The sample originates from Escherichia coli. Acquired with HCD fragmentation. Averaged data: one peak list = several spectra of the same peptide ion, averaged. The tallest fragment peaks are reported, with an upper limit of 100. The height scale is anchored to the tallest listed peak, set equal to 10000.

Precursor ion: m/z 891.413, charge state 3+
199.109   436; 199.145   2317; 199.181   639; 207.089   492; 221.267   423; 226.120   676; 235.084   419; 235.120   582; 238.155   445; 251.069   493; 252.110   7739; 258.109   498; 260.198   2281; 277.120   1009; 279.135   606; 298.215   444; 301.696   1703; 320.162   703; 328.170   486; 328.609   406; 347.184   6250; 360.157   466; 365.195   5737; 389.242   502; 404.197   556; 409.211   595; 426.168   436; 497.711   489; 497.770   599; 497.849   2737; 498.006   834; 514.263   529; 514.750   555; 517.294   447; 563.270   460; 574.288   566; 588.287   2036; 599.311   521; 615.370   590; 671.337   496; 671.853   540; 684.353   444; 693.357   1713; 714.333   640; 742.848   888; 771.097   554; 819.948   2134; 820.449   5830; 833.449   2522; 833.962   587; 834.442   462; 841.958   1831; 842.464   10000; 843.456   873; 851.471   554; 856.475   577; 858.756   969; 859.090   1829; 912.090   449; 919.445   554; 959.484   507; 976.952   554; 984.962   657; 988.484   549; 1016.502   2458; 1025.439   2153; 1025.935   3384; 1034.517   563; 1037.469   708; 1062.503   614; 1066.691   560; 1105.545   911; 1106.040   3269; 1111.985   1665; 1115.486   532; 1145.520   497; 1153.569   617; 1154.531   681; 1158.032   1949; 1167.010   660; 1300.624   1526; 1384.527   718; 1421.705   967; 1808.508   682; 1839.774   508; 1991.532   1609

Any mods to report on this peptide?
Yes, this peptide carries deamidation on N6 and phosphorylation on H13.

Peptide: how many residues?
Length: 24 residues.

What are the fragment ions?
260.198,y2
389.242,y3
517.294,y4
833.449,y8
1034.517,y11
1037.469,y19++
1154.531,y21++
252.110,b2
365.195,b3
599.311,b5
714.333,b6
514.750,b9++
588.287,b10++
1421.705,b12
959.484,y10-H2O
1016.502,y11-H2O
1145.520,y21-H2O++
235.084,b2-NH3
347.184,b3-H2O
858.756,prec-H3PO4+++
834.442,y8 M+1
859.090,prec-H3PO4+++ M+1

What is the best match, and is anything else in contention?
HNLPHN(+0.98)SLNFVFH(+79.97)GGSGSTAQEIK, probable; HNLPHNSLN(+0.98)FVFH(+79.97)GGSGSTAQEIK, outside chance

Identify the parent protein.
Fructose-bisphosphate aldolase class 2 (fbaA, P0AB71), residues 253 to 276.

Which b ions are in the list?
b2, b3, b5, b6, b9, b10 and b12.

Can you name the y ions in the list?
y2, y3, y4, y8, y11, y19 and y21.